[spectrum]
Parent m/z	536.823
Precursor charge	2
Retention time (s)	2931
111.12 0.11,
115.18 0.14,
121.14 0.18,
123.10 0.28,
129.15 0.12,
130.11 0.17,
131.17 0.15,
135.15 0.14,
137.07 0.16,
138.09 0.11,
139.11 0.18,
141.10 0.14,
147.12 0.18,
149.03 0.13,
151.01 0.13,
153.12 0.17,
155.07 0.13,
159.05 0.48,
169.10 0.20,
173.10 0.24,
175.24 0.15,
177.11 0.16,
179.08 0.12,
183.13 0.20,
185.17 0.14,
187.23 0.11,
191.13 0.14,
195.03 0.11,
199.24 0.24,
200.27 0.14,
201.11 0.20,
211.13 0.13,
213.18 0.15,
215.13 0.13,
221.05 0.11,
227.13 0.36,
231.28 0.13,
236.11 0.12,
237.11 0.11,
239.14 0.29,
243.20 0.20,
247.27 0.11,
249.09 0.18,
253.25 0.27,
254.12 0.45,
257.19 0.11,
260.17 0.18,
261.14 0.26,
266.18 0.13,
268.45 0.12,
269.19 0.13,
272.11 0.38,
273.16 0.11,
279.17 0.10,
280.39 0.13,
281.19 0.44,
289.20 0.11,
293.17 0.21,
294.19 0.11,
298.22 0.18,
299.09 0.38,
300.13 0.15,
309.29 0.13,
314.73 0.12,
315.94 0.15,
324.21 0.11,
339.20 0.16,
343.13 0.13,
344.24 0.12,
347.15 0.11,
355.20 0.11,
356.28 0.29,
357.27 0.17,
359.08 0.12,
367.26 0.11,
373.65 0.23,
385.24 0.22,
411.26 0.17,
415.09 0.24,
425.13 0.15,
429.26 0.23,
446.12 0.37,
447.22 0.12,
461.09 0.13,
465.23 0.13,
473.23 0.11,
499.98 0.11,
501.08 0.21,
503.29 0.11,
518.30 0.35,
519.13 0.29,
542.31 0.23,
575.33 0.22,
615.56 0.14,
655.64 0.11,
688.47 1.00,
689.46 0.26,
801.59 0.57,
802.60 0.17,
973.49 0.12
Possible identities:
1. ASLILEWLK (confidence 99%)
Matched intensity: 26%
Bond coverage: 6 of 8
Protein: Ribosomal RNA small subunit methyltransferase I (rsmI, P57192)
Position in protein: 205-213
Measured neutral mass: 1071.631 Da
Stretches of unproven order: A1-L3
Peak identities: 130.11 is y1-NH3, 141.10 is b2-H2O, 147.12 is y1, 243.20 is y2-NH3, 254.12 is b3-H2O, 260.17 is y2, 272.11 is b3, 367.26 is b4-H2O, 385.24 is b4, 429.26 is y3-NH3, 446.12 is y3, 447.22 is y3 M+1, 575.33 is y4, 688.47 is y5, 689.46 is y5 M+1, 801.59 is y6, 802.60 is y6 M+1

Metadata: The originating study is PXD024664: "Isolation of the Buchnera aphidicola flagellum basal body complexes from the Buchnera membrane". The sample was obtained from Buchnera aphidicola str. APS (Acyrthosiphon pisum). Protease: trypsin. Acquisition instrument: Orbitrap Fusion. The fragment scans are low resolution (about ±0.5 m/z).